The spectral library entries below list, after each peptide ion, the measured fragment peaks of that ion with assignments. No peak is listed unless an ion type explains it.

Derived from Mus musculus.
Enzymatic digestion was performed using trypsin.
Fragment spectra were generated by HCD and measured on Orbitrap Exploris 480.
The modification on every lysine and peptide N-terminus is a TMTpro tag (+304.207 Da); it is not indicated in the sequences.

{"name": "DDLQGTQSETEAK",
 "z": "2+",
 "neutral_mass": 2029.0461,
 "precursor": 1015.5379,
 "peaks": [[305.22, 0.941, "whole tag"], [420.24, 0.509, "b1"], [451.32, 0.902, "y1"], [535.27, 1.000, "b2"], [648.36, 0.721, "b3"], [651.40, 0.451, "y3"], [752.45, 0.433, "y4"], [776.41, 0.526, "b4"]]}
P(correct): 99%

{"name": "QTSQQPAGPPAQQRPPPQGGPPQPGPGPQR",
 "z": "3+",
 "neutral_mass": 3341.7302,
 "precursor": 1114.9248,
 "peaks": [[175.12, 0.121, "y1"], [226.12, 0.047, "internal QP"], [305.22, 0.056, "whole tag"], [383.21, 0.040, "y3-NH3"], [433.28, 0.289, "b1"], [534.32, 0.099, "b2"], [537.28, 0.048, "y5-NH3"], [554.31, 0.051, "y5"], [621.36, 0.093, "b3"], [691.35, 0.113, "y7-NH3"], [708.38, 0.146, "y7"], [721.42, 0.069, "a4"], [731.40, 0.040, "b4-H2O"], [733.88, 0.065, "y15 2+"], [749.41, 0.226, "b4"], [782.41, 0.083, "y16 2+"], [849.48, 0.085, "a5"], [860.46, 0.047, "y17 2+"], [877.47, 0.419, "b5"], [890.48, 0.084, "b14 2+"], [890.98, 0.142, "b14 2+ isotope"], [1030.55, 0.093, "y10"], [1045.57, 0.105, "b7"], [1072.57, 0.039, "y21 2+"], [1073.07, 0.078, "y21 2+ isotope"], [1087.57, 0.040, "y11"], [1102.59, 0.131, "b8"], [1109.25, 0.120, "parent-NH3 3+"], [1121.09, 0.116, "y22 2+"], [1121.59, 0.222, "y22 2+ isotope"], [1144.59, 0.060, "y12"], [1149.60, 0.133, "y23 2+"], [1150.10, 0.209, "y23 2+ isotope"], [1233.65, 0.468, "y25 2+"], [1234.15, 1.000, "y25 2+ isotope"], [1289.17, 0.077, "y26-NH3 2+"], [1297.67, 0.077, "y26 2+"], [1298.18, 0.171, "y26 2+ isotope"], [1369.70, 0.040, "y14"], [1405.22, 0.071, "y28 2+"], [1405.73, 0.154, "y28 2+ isotope"], [1455.75, 0.094, "y29 2+"], [1456.25, 0.249, "y29 2+ isotope"], [1546.79, 0.063, "y16-NH3"], [1547.79, 0.074, "y16-NH3 isotope"], [1563.81, 0.397, "y16"], [1606.81, 0.039, "b13-NH3"]]}
P(correct): 99%

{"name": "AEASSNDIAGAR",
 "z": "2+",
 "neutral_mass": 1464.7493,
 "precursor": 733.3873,
 "peaks": [[158.09, 0.091, "y1-NH3"], [175.12, 0.457, "y1"], [286.15, 0.076, "y3-NH3"], [305.22, 0.086, "whole tag"], [348.26, 0.091, "a1"], [374.22, 0.122, "y4"], [376.25, 0.082, "b1"], [470.27, 0.076, "y5-NH3"], [487.30, 1.000, "y5"], [505.30, 0.146, "b2"], [576.33, 0.104, "b3"], [961.48, 0.286, "y10"], [979.47, 0.430, "b7"], [1090.52, 0.096, "y11"], [1092.56, 0.088, "b8"]]}
P(correct): 99%

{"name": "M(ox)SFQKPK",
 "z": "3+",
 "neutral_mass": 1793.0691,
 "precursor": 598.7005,
 "peaks": [[120.08, 0.073, "imm F"], [305.22, 0.225, "whole tag"], [451.32, 0.193, "y1"], [452.25, 0.049, "b1"], [490.84, 0.062, "y3 2+"], [548.38, 1.000, "y2"], [577.37, 0.702, "parent-CH4SO 3+"], [622.35, 0.047, "b3-CH4SO"], [623.86, 0.076, "b5 2+"], [628.41, 0.207, "y5 2+"], [671.93, 0.144, "y6 2+"], [750.42, 0.131, "b4-CH4SO"], [814.42, 0.071, "b4"], [980.68, 0.075, "y3"], [1182.72, 0.050, "b5-CH4SO"]]}
P(correct): 99%

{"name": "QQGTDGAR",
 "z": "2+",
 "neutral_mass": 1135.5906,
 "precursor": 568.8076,
 "peaks": [[157.11, 0.036, "y1-H2O"], [158.09, 0.095, "y1-NH3"], [175.12, 0.465, "y1"], [286.15, 0.071, "y3-NH3"], [303.18, 1.000, "y3"], [305.22, 0.047, "whole tag"], [433.28, 0.165, "b1"], [561.33, 0.039, "b2"], [576.28, 0.045, "y6"], [618.36, 0.050, "b3"], [687.31, 0.047, "y7-NH3"], [704.33, 0.036, "y7"], [719.41, 0.057, "b4"], [834.43, 0.128, "b5"], [891.45, 0.057, "b6"]]}
P(correct): 99%

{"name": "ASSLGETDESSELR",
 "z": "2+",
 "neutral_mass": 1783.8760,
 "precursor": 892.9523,
 "peaks": [[157.11, 0.071, "y1-H2O"], [158.09, 0.135, "y1-NH3"], [175.12, 0.700, "y1"], [217.08, 0.083, "internal TD"], [271.18, 0.140, "y2-NH3"], [288.21, 0.564, "y2"], [305.22, 0.202, "whole tag"], [348.26, 0.164, "a1"], [376.25, 0.426, "b1"], [417.25, 0.114, "y3"], [463.29, 0.153, "b2"], [532.31, 0.080, "b3-H2O"], [550.32, 0.241, "b3"], [591.31, 0.343, "y5"], [645.39, 0.116, "b4-H2O"], [663.41, 0.264, "b4"], [702.35, 0.187, "y6-H2O"], [720.36, 1.000, "y6"], [720.42, 0.114, "b5"], [835.38, 0.146, "y7"], [849.47, 0.243, "b6"], [883.95, 0.195, "parent-H2O 2+"], [936.43, 0.314, "y8"], [950.52, 0.086, "b7"], [1065.54, 0.305, "b8"], [1122.50, 0.241, "y10"], [1194.59, 0.140, "b9"], [1235.59, 0.122, "y11"], [1322.61, 0.186, "y12"], [1409.65, 0.362, "y13"]]}
P(correct): 99%